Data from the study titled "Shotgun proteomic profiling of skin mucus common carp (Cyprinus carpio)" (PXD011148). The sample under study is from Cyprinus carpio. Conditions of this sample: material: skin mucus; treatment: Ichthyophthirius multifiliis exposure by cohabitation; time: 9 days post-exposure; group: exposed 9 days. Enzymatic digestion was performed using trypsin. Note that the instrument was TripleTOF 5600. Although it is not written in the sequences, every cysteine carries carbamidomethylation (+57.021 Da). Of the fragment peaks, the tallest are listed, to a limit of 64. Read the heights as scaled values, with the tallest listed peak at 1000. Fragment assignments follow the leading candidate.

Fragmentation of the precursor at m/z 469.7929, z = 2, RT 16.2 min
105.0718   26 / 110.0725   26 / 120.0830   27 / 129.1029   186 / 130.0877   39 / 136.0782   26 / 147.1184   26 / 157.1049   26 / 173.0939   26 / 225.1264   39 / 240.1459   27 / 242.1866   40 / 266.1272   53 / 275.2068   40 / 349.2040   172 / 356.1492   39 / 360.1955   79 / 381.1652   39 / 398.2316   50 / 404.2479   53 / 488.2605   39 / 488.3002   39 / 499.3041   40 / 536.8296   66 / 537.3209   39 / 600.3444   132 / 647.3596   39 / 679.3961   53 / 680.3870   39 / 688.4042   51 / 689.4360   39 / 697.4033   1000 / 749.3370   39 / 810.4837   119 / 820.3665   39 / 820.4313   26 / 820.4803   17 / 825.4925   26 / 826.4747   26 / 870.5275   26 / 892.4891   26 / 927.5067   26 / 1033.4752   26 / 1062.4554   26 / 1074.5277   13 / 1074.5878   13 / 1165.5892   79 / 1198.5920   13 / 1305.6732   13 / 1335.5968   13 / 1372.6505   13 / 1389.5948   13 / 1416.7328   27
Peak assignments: 499.3041 y4, 600.3444 y5 +T, 697.4033 y6 +P, 349.2040 y6²⁺, 810.4837 y7 +L, 242.1866 b2 +KL, 679.3961 y6-H2O
Best candidate: KLPTNLPR
Estimated probability: 0.98
Lower-ranked matches: none
Modifications: none
Elemental formula: C42H75N13O11
Error: +0.4 ppm
Explained intensity: 48%
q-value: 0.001
Measured neutral mass: 937.571 Da